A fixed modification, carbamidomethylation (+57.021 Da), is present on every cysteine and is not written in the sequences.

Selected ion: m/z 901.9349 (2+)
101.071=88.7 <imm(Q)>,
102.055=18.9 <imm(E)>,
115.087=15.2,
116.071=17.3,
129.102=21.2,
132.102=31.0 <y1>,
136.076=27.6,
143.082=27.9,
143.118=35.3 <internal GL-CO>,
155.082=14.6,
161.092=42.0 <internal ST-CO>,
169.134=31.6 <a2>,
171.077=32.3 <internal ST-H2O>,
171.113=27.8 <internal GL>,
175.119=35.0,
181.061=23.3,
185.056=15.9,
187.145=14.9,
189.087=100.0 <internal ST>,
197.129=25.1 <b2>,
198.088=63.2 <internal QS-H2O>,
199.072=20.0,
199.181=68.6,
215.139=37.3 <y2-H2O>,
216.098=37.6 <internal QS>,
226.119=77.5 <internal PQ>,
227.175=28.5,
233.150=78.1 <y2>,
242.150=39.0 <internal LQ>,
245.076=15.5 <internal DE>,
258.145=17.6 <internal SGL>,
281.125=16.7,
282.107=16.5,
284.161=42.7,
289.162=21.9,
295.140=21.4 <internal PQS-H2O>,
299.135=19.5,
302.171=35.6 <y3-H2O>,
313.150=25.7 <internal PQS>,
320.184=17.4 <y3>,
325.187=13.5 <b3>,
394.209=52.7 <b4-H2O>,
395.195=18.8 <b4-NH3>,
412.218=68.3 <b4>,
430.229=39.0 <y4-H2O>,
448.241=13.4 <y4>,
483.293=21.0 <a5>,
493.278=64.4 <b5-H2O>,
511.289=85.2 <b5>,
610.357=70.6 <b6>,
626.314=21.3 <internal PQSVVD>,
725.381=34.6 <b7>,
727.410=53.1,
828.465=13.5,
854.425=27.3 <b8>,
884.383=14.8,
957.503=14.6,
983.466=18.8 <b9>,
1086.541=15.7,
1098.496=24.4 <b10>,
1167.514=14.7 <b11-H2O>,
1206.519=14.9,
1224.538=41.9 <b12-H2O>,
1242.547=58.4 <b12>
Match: VPQSVVDEEDSGLQSTL
P(correct): 0.99
Alternatives: nothing close
PTMs: none; Formula: C75H123N19O32; Calculated monoisotopic mass: 1801.8582 Da; Precursor mass error: -1.6 ppm; Cleavages seen: 14 of 16; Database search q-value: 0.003; Protein match: ATP-dependent RNA helicase DDX54 (DDX54, Q8TDD1); Position in protein: 483-499; Observed mass: 1801.855 Da; Stretches of unproven order: V1-P2, S11-G12

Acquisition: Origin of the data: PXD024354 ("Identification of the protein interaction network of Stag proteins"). The biological material was derived from Homo sapiens. The study maps chromatin-bound STAG1 (SA1) interaction partners in HCT116 cells with and without acute auxin-induced RAD21 (cohesin) degradation. SA1 immunoprecipitations from untreated, auxin-treated, control siRNA and SA1 siRNA cells, plus IgG mock pulldowns, were compared by label-free quantification in three biological replicates. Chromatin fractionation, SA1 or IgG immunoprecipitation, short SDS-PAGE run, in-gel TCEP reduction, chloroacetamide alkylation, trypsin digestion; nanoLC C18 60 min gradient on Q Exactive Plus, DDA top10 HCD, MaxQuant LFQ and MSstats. Conditions of this sample: strain: HCT116 RAD21-mAID-mClover OsTIR1; material: chromatin-bound protein immunoprecipitate. The protease used was trypsin. Processing: isotope clusters collapsed and converted to charge 1; other peaks left as measured.